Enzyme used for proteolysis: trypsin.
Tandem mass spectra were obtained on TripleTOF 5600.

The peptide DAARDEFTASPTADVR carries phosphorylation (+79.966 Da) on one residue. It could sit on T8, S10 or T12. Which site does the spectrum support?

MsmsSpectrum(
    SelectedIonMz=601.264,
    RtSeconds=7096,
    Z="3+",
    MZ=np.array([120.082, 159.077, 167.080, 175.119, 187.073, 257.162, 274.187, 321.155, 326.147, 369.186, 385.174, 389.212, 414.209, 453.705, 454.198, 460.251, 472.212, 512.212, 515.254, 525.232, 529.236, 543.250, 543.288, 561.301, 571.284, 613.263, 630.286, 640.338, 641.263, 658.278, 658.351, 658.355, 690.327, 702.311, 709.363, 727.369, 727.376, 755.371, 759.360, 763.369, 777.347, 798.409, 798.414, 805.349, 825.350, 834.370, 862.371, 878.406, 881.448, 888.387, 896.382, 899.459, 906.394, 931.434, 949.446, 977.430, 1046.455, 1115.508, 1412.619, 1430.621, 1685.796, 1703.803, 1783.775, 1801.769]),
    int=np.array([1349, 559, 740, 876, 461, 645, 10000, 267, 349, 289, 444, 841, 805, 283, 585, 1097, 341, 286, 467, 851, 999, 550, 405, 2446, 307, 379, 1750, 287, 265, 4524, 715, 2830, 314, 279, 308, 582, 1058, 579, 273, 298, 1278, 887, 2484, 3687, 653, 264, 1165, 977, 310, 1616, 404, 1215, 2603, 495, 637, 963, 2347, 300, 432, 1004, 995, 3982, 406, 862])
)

Site = S10; peptide = DAARDEFTAS[Phospho]PTADVR. When tested against y7 at 825.350, b8 at 906.394 and b9 at 977.430, the placement at S10 holds and the placement at T8 does not. A modification at S10 accounts for y5 at 561.301 and y6 at 658.351, whereas one at T12 does not.

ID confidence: 99%
Marked peaks: y2 = 274.19, b6 = 658.28, b7 = 805.35, b8 = 906.39, y5 = 561.30, b10-H3PO4 = 1046.46, a6 = 630.29, b8-H2O = 888.39, immonium F = 120.08, a7 = 777.35, y9-H3PO4 = 899.46, y4 = 460.25, y7-H3PO4 = 727.38, b14-H3PO4 = 1430.62, b5 = 529.24, b9 = 977.43, y8-H3PO4 = 798.41, y1 = 175.12, prec = 1801.77, y3 = 389.21, b4 = 414.21, y6 = 658.35, y7 = 825.35, y2-NH3 = 257.16, a2 = 159.08, b2 = 187.07, int PTAD = 385.17, y5-H2O = 543.29, y8 = 896.38, int ARDE = 472.21, y6-H2O = 640.34, b5-NH3 = 512.21, b8++ = 453.71